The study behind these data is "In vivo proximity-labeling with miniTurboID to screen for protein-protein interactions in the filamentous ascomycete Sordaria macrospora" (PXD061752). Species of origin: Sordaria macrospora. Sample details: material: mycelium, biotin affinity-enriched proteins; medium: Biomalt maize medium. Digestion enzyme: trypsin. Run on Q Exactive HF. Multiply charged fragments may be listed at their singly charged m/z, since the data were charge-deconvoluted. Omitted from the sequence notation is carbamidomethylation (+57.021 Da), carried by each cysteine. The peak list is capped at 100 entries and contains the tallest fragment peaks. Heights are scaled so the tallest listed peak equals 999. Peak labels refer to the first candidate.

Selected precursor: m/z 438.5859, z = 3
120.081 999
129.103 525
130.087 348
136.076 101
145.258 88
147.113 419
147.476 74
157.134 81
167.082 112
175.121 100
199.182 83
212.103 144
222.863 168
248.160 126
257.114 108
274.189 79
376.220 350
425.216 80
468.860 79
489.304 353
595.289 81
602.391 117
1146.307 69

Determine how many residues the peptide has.
Peptide length = 13 residues.

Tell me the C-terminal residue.
K = lysine.

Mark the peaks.
  147.113 y1 +K
  248.160 y2 +T
  376.220 y4 +GA
  489.304 y5 +L
  602.391 y6 +I
  212.103 b2 +NP
  425.216 b4 +NV
  129.103 y1-H2O
  130.087 y1-NH3
  595.289 b6-H2O

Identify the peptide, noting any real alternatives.
NPNVSTVILGATK
Est. probability: 99%

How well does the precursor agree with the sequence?
Calculation gives m/z 438.5856, hence an error of +0.6 ppm.

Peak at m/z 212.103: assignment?
The ion observed at m/z 212.103 is b2. It represents the first 2 residues (NP), charge 1+.